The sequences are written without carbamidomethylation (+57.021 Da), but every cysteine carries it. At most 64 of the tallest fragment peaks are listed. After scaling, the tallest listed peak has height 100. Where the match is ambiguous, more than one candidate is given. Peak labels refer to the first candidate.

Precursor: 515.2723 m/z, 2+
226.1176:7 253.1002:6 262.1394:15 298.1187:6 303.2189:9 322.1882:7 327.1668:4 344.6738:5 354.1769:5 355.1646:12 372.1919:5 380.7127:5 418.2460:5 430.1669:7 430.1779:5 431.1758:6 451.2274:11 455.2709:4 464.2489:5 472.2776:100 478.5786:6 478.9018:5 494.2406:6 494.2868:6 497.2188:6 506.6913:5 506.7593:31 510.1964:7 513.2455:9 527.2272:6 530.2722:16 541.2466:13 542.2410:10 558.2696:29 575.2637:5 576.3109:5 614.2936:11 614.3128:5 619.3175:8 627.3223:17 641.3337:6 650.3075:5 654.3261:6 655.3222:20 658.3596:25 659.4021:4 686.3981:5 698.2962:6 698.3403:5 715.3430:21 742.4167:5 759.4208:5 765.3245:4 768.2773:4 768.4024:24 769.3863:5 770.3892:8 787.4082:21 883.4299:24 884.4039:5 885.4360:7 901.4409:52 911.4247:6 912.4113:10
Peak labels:
m/z 262.1394: y2
m/z 472.2776: y4
m/z 658.3596: y5
m/z 787.4082: y6
m/z 901.4409: y7
m/z 451.2274: y7^2+
m/z 372.1919: b3
m/z 558.2696: b4
m/z 655.3222: b5
m/z 768.4024: b6
m/z 883.4299: b7
m/z 641.3337: y5-NH3
m/z 769.3863: y6-H2O
m/z 884.4039: y7-NH3
m/z 226.1176: b2-NH3
m/z 354.1769: b3-H2O
m/z 355.1646: b3-NH3
m/z 541.2466: b4-NH3
m/z 530.2722: a4
m/z 506.7593: prec-NH3^2+
m/z 527.2272: int. NEWP
Best match: KNEWPLDK - 0.99
PTMs: none; Molecular formula: C47H72N12O14; Theoretical neutral mass: 1028.5291 Da; Bonds covered: 7 of 7; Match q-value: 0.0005; Precursor neutral mass: 1028.530 Da; Residues whose order the peaks leave open: none

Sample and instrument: Organism(s): Adineta vaga. The sample: material: whole animal soluble protein extract. The proteins had been digested by trypsin. Data were collected on timsTOF Pro.